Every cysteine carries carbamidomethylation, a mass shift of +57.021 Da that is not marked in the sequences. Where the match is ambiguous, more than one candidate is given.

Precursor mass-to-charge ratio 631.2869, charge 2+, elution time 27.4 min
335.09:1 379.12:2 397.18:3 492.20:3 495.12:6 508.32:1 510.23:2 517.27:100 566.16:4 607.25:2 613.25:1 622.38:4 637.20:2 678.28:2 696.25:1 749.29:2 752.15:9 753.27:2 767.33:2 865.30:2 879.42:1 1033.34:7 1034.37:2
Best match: EVPALDAACCR - 99%
PTMs: only the fixed ones | Molecular formula: C50H84N16O18S2 | Error: +0.1 ppm | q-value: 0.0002
Labelled peaks: {"y2": 335.09, "b4-18": 379.12, "b4": 397.18, "b5-18": 492.20, "y3": 495.12, "b5": 510.23, "y9(2+)": 517.27, "y4": 566.16, "b6-18": 607.25, "parent-18(2+)": 622.38, "b7-18": 678.28, "b8-18": 749.29, "y6": 752.15, "y6 iso1": 753.27, "b8": 767.33, "y7": 865.30, "y9": 1033.34, "y9 iso1": 1034.37}

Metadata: Recorded for this sample: run type: standard; material: synthetic tryptic peptide pool. The instrument was Orbitrap Fusion ETD, and the fragmentation method was CID. Fragments were measured at unit resolution, so match them within 0.5 m/z. The sample consists of synthetic peptides.